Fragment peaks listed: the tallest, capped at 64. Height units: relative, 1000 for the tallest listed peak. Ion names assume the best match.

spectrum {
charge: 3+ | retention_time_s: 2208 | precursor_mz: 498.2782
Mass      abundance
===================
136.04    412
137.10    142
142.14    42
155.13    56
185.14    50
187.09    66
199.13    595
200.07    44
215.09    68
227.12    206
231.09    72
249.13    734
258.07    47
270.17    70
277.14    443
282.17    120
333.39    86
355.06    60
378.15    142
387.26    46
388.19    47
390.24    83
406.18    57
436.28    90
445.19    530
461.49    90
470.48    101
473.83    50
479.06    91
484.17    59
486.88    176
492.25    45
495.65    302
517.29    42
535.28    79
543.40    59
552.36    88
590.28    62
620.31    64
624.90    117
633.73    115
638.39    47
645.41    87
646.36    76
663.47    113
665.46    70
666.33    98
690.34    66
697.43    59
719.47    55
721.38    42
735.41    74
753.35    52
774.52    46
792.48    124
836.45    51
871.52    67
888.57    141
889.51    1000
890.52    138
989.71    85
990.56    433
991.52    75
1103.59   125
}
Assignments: 155.13: y(1) | 270.17: y(2) | 663.47: y(5) | 792.48: y(6) | 889.51: y(7) | 445.19: y(7)^2 | 990.56: y(8) | 495.65: y(8)^2 | 1103.59: y(9) | 552.36: y(9)^2 | 633.73: y(10)^2 | 690.34: y(11)^2 | 227.12: b(2) | 390.24: b(3) | 517.29: y(4)-H2O | 645.41: y(5)-H2O | 871.52: y(7)-H2O | 436.28: y(7)-H2O^2 | 486.88: y(8)-H2O^2 | 543.40: y(9)-H2O^2 | 624.90: y(10)-H2O^2 | 199.13: a(2) | 136.04: imm. Y | 890.52: y(7)+i | 991.52: y(8)+i
Peptide call: ILYLTPEQEK[+8.0142]DK[+8.0142] [0.99]
Elemental formula: C55[13C]12H109N11[15N]4O22
Calculated monoisotopic mass: 1491.8156 Da
From protein: Eukaryotic peptide chain release factor subunit 1 (ETF1, P62495)
Position in protein: 343-354
Taxon: Homo sapiens
Neutral mass: 1491.813 Da
Order not fixed by the main ion series: Q8-K10

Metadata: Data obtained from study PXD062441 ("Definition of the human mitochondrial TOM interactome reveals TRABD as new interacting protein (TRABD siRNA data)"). Species sampled: Homo sapiens. Conditions of this sample: strain: HEK293 Flp-In T-REx; material: whole cell lysate; medium: SILAC DMEM high glucose with 10% dialyzed FBS; time: 72 h after siRNA transfection; silac mix: TRABD siRNA versus non-targeting siRNA. The digesting enzyme was trypsin. Mass spectrometer: Orbitrap Ascend. Fragmentation method: HCD. Expect fragment mass errors of up to 0.5 m/z.